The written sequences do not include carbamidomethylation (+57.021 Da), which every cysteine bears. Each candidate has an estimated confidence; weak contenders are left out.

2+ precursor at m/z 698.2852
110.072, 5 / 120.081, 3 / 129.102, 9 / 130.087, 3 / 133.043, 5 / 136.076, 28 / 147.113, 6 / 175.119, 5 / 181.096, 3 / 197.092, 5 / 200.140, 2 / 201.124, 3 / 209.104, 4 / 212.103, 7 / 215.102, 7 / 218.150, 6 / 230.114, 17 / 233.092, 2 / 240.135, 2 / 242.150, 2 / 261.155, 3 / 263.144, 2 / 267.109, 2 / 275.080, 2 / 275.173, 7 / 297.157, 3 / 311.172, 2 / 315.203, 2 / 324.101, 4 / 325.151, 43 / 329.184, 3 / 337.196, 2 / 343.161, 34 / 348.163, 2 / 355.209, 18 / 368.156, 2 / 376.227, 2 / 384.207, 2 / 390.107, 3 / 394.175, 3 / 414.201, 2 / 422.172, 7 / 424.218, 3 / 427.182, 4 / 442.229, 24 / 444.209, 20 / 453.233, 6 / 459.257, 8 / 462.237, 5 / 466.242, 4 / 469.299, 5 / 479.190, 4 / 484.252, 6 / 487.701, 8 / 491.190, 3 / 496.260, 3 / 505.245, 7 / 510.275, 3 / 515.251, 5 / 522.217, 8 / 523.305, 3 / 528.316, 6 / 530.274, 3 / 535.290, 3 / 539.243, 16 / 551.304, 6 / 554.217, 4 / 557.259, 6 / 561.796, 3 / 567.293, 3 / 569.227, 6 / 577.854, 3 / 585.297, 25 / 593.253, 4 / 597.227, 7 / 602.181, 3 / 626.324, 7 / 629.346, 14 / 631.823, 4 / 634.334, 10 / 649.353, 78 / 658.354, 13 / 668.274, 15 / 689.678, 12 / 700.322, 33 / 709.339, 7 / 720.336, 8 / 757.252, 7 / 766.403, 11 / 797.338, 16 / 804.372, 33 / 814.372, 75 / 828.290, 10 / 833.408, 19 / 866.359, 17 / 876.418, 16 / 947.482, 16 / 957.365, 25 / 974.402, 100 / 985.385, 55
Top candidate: [-17.0265]-QFYCNDTEHAK 0.99
Modified residues: cyclisation to pyroglutamate on the N-terminus; Precursor error: -0.2 ppm; Source protein: 2-oxoglutarate dehydrogenase, mitochondrial (PPAR00522_LOCUS21743, A0A7S0YTI5); Order taken from the database: Q1-Y3
Labelled peaks:
110.07	imm(H)
120.08	imm(F)
129.10	y1-H2O+
130.09	y1-NH3+
133.04	imm(C(cam))
136.08	imm(Y)
147.11	y1+
200.14	y2-H2O+
201.12	y2-NH3+
218.15	y2+
337.20	y3-H2O+
355.21	y3+
368.16	internal-TEH
390.11	internal-CND
394.18	a3+
422.17	b3+
466.24	y4-H2O+
479.19	y8-NH3++
484.25	y4+
487.70	y8++
567.29	y5-H2O+
585.30	y5+
700.32	y6+
797.34	y7-NH3+
814.37	y7+
957.37	y8-NH3+
974.40	y8+

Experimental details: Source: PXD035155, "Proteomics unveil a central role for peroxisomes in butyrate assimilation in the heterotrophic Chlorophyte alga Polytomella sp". Species sampled: Polytomella sp. SAG 198.80. Experimental condition: strain: SAG 198.80; material: cells; medium: HBP medium with butyrate (1 gC/L); time: exponential growth phase. Proteolytic enzyme: trypsin. The peptides were measured on Q Exactive HF.